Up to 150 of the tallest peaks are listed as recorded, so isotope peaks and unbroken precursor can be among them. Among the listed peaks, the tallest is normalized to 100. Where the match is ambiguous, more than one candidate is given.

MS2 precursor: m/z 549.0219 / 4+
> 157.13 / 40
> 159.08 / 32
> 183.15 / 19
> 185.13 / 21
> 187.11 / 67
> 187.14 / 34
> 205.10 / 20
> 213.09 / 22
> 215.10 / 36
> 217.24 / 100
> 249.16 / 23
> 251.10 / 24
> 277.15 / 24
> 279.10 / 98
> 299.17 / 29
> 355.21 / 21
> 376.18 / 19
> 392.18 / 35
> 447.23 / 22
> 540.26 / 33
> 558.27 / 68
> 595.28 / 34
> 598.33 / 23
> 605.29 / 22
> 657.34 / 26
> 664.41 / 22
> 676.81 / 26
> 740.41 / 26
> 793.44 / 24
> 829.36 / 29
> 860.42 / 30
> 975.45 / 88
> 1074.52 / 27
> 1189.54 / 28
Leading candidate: QMLGQVALYDVDDFDKAHK [firm, 99%]
Modified residues: none
Elemental formula: C97H149N25O31S
Monoisotopic mass: 2192.0572 Da
Protein: 3-hydroxy-3-methylglutaryl coenzyme A reductase (IGS65_003485, A0AAX1K533)
Residues: 116-134
Organism: Streptococcus mutans
Order taken from the database: Q1-Q5, A7-L8, D13-F14, D15-K16, A17-K19
Peak annotations:
355.21  y3
598.33  y5
860.42  y7
975.45  y8
1074.52  y9
1189.54  y10
595.28  y10++
676.81  y11++
558.27  b5
657.34  b6
540.26  b5-H2O
299.17  internal LGQ
392.18  internal LYD

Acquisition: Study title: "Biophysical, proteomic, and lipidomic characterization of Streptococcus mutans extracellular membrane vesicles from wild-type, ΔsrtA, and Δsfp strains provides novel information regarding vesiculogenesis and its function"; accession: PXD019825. Sample source (organism): Streptococcus mutans serotype C. Enzymatic digestion was performed using trypsin. Instrument = Q Exactive HF.